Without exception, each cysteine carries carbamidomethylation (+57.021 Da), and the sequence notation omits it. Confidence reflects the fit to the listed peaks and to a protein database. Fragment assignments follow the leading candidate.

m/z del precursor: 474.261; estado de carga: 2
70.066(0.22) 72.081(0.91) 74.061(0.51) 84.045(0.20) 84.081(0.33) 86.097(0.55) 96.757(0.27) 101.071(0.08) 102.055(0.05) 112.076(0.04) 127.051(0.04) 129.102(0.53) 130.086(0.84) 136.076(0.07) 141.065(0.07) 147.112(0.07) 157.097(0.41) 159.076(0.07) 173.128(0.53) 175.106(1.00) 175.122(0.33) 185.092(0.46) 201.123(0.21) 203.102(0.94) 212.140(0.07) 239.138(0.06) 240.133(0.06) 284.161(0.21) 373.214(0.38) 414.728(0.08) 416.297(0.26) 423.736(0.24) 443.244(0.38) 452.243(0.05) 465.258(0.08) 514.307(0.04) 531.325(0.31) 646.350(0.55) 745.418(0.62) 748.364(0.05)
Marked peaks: [(416.297, "y3 +LKR"), (531.325, "y4 +D"), (646.350, "y5 +D"), (745.418, "y6 +V"), (373.214, "y6 2+"), (423.736, "y7 2+ +T"), (203.102, "b2 +TT"), (414.728, "y7-H2O 2+"), (185.092, "b2-H2O"), (284.161, "b3-H2O"), (74.061, "a1"), (175.106, "a2"), (465.258, "p-H2O 2+"), (173.128, "internal-TV-CO"), (201.123, "internal-TV"), (72.081, "immonium V"), (84.081, "immonium K-NH3"), (86.097, "immonium L/I")]
Peptide candidates:
- TTVDDLKR (99%)
Calculated monoisotopic mass: 946.5084 Da; Share of listed intensity explained: 67%; Cleavages seen: 5 of 7; Residues the ladder does not order: L6-R8

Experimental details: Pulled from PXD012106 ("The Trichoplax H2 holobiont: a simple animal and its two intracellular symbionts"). organism=Trichoplax sp. H2. Conditions of this sample: material: whole animals. Proteins were cut into peptides with trypsin. Data were collected with HCD fragmentation on Q Exactive.